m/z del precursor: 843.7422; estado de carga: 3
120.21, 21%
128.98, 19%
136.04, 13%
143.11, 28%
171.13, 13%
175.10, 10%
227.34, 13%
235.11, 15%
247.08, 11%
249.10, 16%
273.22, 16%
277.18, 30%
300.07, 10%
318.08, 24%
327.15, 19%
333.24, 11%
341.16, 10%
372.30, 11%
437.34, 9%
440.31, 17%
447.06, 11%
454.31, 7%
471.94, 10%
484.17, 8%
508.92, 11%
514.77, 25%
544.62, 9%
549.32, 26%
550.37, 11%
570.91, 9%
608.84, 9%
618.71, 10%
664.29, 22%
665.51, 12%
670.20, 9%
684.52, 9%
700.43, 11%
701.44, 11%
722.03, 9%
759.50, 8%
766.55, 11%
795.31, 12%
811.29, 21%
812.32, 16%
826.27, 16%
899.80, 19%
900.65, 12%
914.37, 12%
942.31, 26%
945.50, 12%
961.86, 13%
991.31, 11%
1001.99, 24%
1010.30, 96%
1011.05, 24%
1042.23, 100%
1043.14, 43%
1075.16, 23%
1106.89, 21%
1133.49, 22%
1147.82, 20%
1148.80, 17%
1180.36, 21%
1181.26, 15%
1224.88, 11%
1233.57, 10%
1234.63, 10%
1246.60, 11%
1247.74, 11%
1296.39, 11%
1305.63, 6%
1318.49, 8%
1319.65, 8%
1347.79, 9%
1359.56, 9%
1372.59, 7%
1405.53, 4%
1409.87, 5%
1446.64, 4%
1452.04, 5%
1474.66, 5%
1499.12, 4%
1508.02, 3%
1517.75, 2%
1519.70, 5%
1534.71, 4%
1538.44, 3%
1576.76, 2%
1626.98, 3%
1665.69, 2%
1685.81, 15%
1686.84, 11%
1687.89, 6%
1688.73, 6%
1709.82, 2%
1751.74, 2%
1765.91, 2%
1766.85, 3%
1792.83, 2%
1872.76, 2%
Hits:
#1 GIFEPFGRIESIQLM[+15.9949]MDSETGR, probability 50%
#2 GIFEPFGRIESIQLMM[+15.9949]DSETGR, probability 45%
Interpreted peaks for the leading candidate: 175.10 y1 +R, 333.24 y3 +TG, 549.32 y5 +SE, 664.29 y6 +D, 795.31 y7 +M, 942.31 y8 +M[+15.9949], 471.94 y8^2, 1296.39 y11 +IQL, 1042.23 y18^2, 1106.89 y19^2 +E, 1180.36 y20^2 +F, 171.13 b2 +GI, 318.08 b3 +F, 447.06 b4 +E, 1233.57 b11, 1474.66 b13 +IQ, 991.31 b17^2, 300.07 b3-18, 143.11 a2, 120.21 imm F, 550.37 y5 13C

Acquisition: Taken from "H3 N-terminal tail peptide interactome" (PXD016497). The sample was prepared from Xenopus laevis. Digest: trypsin. Fragment spectra were generated by HCD and measured on Orbitrap Fusion. Fragment m/z values are accurate only to about 0.5.